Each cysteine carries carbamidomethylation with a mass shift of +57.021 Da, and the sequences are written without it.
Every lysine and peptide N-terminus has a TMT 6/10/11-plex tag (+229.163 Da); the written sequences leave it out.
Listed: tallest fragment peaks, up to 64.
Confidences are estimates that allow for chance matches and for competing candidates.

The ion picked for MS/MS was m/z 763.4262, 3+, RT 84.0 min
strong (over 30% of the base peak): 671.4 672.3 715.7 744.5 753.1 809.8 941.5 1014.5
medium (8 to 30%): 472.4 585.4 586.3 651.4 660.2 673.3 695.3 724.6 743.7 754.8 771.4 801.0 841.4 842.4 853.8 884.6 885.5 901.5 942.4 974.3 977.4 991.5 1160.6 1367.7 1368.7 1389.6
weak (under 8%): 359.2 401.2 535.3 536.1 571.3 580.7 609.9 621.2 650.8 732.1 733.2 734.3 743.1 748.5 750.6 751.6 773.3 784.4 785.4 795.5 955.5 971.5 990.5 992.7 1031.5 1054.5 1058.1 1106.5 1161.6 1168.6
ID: VAGQSVIFEGTEGLPAQISR
Assignment confidence: 99%
Theoretical neutral mass: 2287.2375 Da
Precursor error: +8.4 ppm
Matched intensity: 50%
Protein: NMN amidohydrolase-like protein YfaY (yfaY, P77808)
Protein's organism: Escherichia coli
Precursor neutral mass: 2287.257 Da
Marked peaks: 585.4 -> b4, 650.8 -> b11-H2O²⁺, 660.2 -> b11²⁺, 671.4 -> y6, 715.7 -> b12-H2O²⁺, 724.6 -> b12²⁺, 753.1 -> b13²⁺, 771.4 -> b6, 784.4 -> y7, 809.8 -> b14²⁺, 841.4 -> y8, 842.4 -> y8 13C, 884.6 -> b7 or b16-H2O²⁺, 971.5 -> y19-H2O²⁺, 1014.5 -> b18²⁺, 1031.5 -> b8, 1054.5 -> y10-NH3, 1160.6 -> b9, 1161.6 -> b9 13C

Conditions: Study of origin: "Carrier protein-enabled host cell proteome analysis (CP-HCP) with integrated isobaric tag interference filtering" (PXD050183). The origin of the sample is Escherichia coli. Sample details: strain: DH5-alpha; material: cell lysate digest; medium: LB broth. Digested with trypsin. Fragmentation was carried out by CID, with Orbitrap Fusion as the instrument. Fragment m/z values are accurate only to about 0.5.